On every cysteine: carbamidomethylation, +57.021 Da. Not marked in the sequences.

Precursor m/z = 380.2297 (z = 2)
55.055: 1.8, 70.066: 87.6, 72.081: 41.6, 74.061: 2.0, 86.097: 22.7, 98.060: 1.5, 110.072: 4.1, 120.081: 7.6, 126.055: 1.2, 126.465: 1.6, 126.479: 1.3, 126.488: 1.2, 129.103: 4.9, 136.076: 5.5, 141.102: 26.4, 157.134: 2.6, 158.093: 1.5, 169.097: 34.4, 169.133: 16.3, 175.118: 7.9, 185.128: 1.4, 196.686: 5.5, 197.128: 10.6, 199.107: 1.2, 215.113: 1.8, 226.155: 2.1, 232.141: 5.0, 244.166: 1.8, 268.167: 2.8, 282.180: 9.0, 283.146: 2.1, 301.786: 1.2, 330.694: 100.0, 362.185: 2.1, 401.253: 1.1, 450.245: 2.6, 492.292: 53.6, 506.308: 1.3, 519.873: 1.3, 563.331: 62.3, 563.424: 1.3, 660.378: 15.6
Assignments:
m/z 330.694: y6(2+)
m/z 70.066: imm. P
m/z 563.331: y5
m/z 492.292: y4
m/z 72.081: imm. V
m/z 169.097: PA internal
m/z 141.102: PA-CO internal
m/z 86.097: imm. L/I
m/z 169.133: a2
m/z 660.378: y6
m/z 197.128: b2
m/z 282.180: PAL internal
m/z 175.118: y1
m/z 120.081: imm. F
m/z 232.141: y2
m/z 268.167: b3
m/z 157.134: AL-CO internal
m/z 362.185: y3-NH3
m/z 215.113: y2-NH3
m/z 158.093: y1-NH3
m/z 185.128: AL internal
Rank 1: VPALFGR
Confidence: high
Modifications: none
Calculated monoisotopic mass: 758.4439 Da
Matched intensity: 92%
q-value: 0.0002
Organism: Sordaria macrospora

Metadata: The sample analysed here came from Sordaria macrospora. The peptides come from proteins digested with trypsin.